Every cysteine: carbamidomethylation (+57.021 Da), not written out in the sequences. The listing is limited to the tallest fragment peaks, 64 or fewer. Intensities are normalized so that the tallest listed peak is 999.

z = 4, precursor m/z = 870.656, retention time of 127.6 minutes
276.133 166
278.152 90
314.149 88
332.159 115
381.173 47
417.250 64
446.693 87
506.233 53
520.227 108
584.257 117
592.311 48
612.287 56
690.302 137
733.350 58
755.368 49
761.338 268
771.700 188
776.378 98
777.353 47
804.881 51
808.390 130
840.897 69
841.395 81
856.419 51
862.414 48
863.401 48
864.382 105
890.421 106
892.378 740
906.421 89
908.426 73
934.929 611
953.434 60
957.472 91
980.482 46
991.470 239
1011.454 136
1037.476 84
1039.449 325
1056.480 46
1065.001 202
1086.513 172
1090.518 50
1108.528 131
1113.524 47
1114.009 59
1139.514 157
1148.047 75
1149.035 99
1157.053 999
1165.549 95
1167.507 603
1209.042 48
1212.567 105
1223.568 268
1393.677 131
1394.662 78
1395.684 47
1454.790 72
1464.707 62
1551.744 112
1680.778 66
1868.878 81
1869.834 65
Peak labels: {"278.15": "y2 +MK", "592.31": "y5 +NSI", "755.37": "y6 +Y", "856.42": "y7 +T", "957.47": "y8 +T", "1086.51": "y9 +E", "1223.57": "y10 +H", "612.29": "y10++", "1393.68": "y12 +GI", "1464.71": "y13 +A", "1551.74": "y14 +S", "776.38": "y14++", "1680.78": "y15 +E", "840.90": "y15++", "906.42": "y16++ +M", "934.93": "y17++ +G", "991.47": "y18++ +L", "1065.00": "y19++ +F", "1108.53": "y20++ +S", "1157.05": "y21++ +P", "771.70": "y21+++", "863.40": "y23+++ +FQ", "690.30": "b5", "761.34": "b6 +A", "381.17": "b6++", "892.38": "b7 +M", "446.69": "b7++", "1039.45": "b8 +F", "520.23": "b8++", "1167.51": "b9 +Q", "584.26": "b9++", "1056.48": "y19-NH3++", "1148.05": "y21-H2O++", "1212.57": "y22-NH3++", "864.38": "a7", "1011.45": "a8", "1139.51": "a9", "276.13": "int(FQ)", "314.15": "int(PSF-H2O)", "332.16": "int(PSF)", "841.40": "y15++ isotope"}
Call: FRCPEAMFQPSFLGMESAGIHETTYNSIMK
Est. probability: 99%
Other candidates: nothing close
Modified residues: only the fixed ones
Formula: C153H231N39O46S4
Theoretical neutral mass: 3478.5818 Da
Explained intensity: 83%
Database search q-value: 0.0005
Neutral mass: 3478.595 Da
Order not fixed by the main ion series: F1-E5, G19-I20, N26-I28, M29-K30

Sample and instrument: Protease for the digest: trypsin. MS/MS on Q Exactive HF, fragmentation by HCD.